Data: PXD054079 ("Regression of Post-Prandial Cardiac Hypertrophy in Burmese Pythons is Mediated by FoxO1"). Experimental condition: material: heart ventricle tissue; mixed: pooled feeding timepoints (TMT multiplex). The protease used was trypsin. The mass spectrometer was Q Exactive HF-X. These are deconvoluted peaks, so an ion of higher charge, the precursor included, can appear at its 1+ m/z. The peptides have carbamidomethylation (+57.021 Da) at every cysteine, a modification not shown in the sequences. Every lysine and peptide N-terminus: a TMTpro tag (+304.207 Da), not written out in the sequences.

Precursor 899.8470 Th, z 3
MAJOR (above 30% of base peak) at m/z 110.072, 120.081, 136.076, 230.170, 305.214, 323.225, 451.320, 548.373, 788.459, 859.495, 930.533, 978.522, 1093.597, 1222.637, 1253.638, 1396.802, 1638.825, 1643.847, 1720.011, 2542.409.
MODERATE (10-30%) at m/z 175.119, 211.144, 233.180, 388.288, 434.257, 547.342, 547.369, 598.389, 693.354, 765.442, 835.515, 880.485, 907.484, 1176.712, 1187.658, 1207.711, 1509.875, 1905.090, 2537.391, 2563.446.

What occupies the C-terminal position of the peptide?
Lysine, written K.

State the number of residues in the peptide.
It contains 19 residues.

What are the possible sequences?
PLYDGGAPIIGYVIEMRPK
Conf.: 0.99

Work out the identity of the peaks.
451.320 y1 +K; 548.373 y2 +P; 835.515 y4 +MR; 1176.712 y7 +VIE; 1396.802 y9 +GY; 1509.875 y10 +I; 1720.011 y12 +PI; 1905.090 y15 +GGA; 907.484 b6; 978.522 b7 +A; 136.076 immonium Y; 305.214 tag ion

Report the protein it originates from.
Titin (TTN, A0A9F5I8Y1), residues 17813 to 17831.

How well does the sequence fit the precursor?
The calculated value is m/z 899.8480, and the resulting error is -1.1 ppm.

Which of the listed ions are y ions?
y1, y2, y4, y7, y9, y10, y12 and y15.

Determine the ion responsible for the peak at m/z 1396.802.
m/z 1396.802 = y9; the last 9 residues (GYVIEMRPK), charge 1+.